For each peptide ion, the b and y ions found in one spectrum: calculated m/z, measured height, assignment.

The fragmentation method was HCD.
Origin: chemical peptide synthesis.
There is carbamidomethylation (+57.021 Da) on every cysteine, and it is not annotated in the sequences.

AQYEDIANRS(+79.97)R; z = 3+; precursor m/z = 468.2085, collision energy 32
<peaks>
175.119; 0.42 "y1",
200.103; 1.00 "b2",
363.166; 0.08 "b3",
602.261; 0.12 "y9++",
612.261; 0.09 "y4",
683.298; 0.19 "y5"
</peaks>

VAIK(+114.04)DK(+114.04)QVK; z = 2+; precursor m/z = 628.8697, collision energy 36
<peaks>
147.113; 0.36 "y1",
171.113; 0.53 "b2",
246.181; 0.20 "y2",
374.240; 0.14 "y3",
487.275; 0.35 "y6++",
526.335; 0.03 "b4",
543.817; 0.35 "y7++",
579.336; 0.11 "y8++",
616.378; 0.46 "y4",
731.405; 0.97 "y5",
883.500; 0.06 "b6",
973.543; 1.00 "y6",
1011.558; 0.09 "b7",
1086.627; 0.34 "y7",
1157.664; 0.14 "y8"
</peaks>

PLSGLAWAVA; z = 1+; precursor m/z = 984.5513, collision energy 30
<peaks>
211.144; 0.22 "b2",
298.176; 0.30 "b3",
355.198; 0.47 "b4",
468.282; 0.53 "b5",
539.319; 1.00 "b6",
725.398; 0.33 "b7",
796.435; 0.75 "b8",
895.504; 0.22 "b9"
</peaks>

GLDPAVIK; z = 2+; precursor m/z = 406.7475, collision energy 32
<peaks>
147.113; 0.13 "y1",
171.113; 0.42 "b2",
260.197; 0.27 "y2",
264.181; 0.15 "y5++",
286.140; 0.09 "b3",
321.695; 0.02 "y6++",
359.265; 0.15 "y3",
383.193; 0.34 "b4",
430.302; 0.11 "y4",
527.355; 1.00 "y5",
642.382; 0.38 "y6"
</peaks>

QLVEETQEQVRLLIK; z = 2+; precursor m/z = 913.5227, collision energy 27
<peaks>
147.113; 0.47 "y1",
242.150; 0.71 "b2",
260.197; 0.51 "y2",
341.218; 0.52 "b3",
373.281; 0.14 "y3",
470.261; 0.13 "b4",
486.365; 0.11 "y4",
599.304; 0.11 "b5",
642.466; 0.57 "y5",
670.844; 0.19 "b11++",
727.386; 1.00 "b12++",
741.535; 0.12 "y6",
743.417; 0.16 "y12++",
783.928; 0.84 "b13++",
792.951; 0.66 "y13++",
840.470; 0.38 "b14++",
849.493; 0.33 "y14++",
869.593; 0.46 "y7",
998.636; 0.43 "y8",
1085.511; 0.54 "b9",
1126.694; 0.14 "y9",
1227.742; 0.45 "y10",
1356.785; 0.17 "y11",
1485.827; 0.28 "y12",
1679.933; 0.15 "b14"
</peaks>

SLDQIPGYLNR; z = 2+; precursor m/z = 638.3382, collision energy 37
<peaks>
175.119; 0.05 "y1",
201.123; 0.20 "b2",
289.162; 0.02 "y2",
316.150; 0.10 "b3",
360.195; 0.03 "y6++",
402.246; 0.02 "y3",
444.209; 0.07 "b4",
557.293; 0.01 "b5",
565.309; 0.01 "y4",
622.331; 0.04 "y5",
719.383; 1.00 "y6",
832.468; 0.07 "y7",
960.526; 0.04 "y8",
1075.553; 0.06 "y9"
</peaks>

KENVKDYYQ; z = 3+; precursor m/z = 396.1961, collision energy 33
<peaks>
147.076; 1.00 "y1",
258.145; 0.09 "b2",
310.140; 0.04 "y2",
357.693; 0.19 "b6++",
372.188; 0.07 "b3",
408.200; 0.13 "y6++",
439.224; 0.50 "b7++",
471.256; 0.22 "b4",
599.351; 0.13 "b5",
714.378; 0.13 "b6",
877.441; 0.07 "b7"
</peaks>

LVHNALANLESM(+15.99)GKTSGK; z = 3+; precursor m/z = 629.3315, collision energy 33
<peaks>
147.113; 0.22 "y1",
204.134; 0.17 "y2",
213.160; 0.06 "b2",
291.166; 0.25 "y3",
324.695; 0.03 "b6++",
350.219; 0.48 "b3",
360.214; 0.02 "b7++",
362.687; 0.09 "y7++",
392.214; 0.35 "y4",
406.203; 0.35 "y8++",
417.235; 0.17 "b8++",
464.262; 0.16 "b4",
470.724; 0.10 "y9++",
473.777; 0.10 "b9++",
520.309; 0.09 "y5",
527.266; 0.11 "y10++",
535.299; 0.51 "b5",
577.330; 0.60 "y6",
584.287; 0.03 "y11++",
619.806; 0.09 "y12++",
648.383; 0.46 "b6",
676.348; 0.09 "y13++",
683.843; 0.02 "b13++",
711.867; 0.12 "y14++",
719.420; 0.49 "b7",
724.366; 0.26 "y7",
768.888; 0.19 "y15++",
811.398; 1.00 "y8",
833.463; 1.00 "b8",
837.417; 0.25 "y16++",
940.440; 0.55 "y9",
946.547; 0.22 "b9",
1053.525; 0.12 "y10",
1075.589; 0.09 "b10",
1167.567; 0.11 "y11",
1238.604; 0.10 "y12"
</peaks>

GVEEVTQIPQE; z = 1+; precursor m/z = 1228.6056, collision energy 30
<peaks>
286.140; 0.20 "b3",
373.172; 1.00 "y3",
415.182; 0.50 "b4",
486.256; 0.49 "y4",
514.251; 0.52 "b5",
615.298; 0.23 "b6",
743.357; 0.34 "b7",
856.441; 0.53 "b8"
</peaks>

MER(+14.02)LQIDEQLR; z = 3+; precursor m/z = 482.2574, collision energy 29
<peaks>
175.119; 0.09 "y1",
261.090; 0.06 "b2",
272.649; 0.01 "b4++",
288.203; 0.07 "y2",
336.679; 0.19 "b5++",
416.262; 0.17 "y3",
431.207; 0.06 "b3",
450.734; 0.01 "b7++",
544.291; 0.08 "b4",
545.304; 0.44 "y4",
592.841; 0.33 "y9++",
657.362; 1.00 "y10++",
660.331; 0.82 "y5",
672.350; 0.60 "b5",
773.415; 0.29 "y6",
785.434; 0.05 "b6",
900.461; 0.03 "b7",
901.474; 0.03 "y7"
</peaks>